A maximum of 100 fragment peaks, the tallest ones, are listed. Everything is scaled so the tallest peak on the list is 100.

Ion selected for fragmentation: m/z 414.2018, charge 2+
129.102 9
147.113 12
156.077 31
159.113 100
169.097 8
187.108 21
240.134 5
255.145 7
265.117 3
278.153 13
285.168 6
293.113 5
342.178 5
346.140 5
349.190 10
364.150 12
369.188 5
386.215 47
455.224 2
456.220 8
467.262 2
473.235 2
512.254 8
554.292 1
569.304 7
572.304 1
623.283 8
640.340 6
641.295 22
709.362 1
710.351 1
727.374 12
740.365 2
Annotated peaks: 129.10 -> y1-H2O, 147.11 -> y1, 159.11 -> a2, 169.10 -> b2-H2O, 187.11 -> b2, 265.12 -> int. EY-CO, 278.15 -> y2, 293.11 -> int. EY, 346.14 -> int. EYA-H2O, 349.19 -> y3, 364.15 -> int. EYA, 512.25 -> y4, 623.28 -> y5-H2O, 641.30 -> y5, 740.37 -> y6
ID: SVEYAMK, secure, 99%
Mods: none; Chemical formula: C36H58N8O12S; Monoisotopic mass: 826.3895 Da; Mass error: -0.5 ppm; Share of listed intensity explained: 62%; Bonds covered: 6 of 6; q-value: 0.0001; Species: Homo sapiens

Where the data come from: Species of origin: Homo sapiens. The sample: strain: MDA-MB-231; material: cell lysate; extract: RNA pull-down with biotinylated antisense probe, on-bead tryptic digest. Digestion was done with trypsin. Acquisition details: instrument Orbitrap Exploris 480, fragmentation HCD.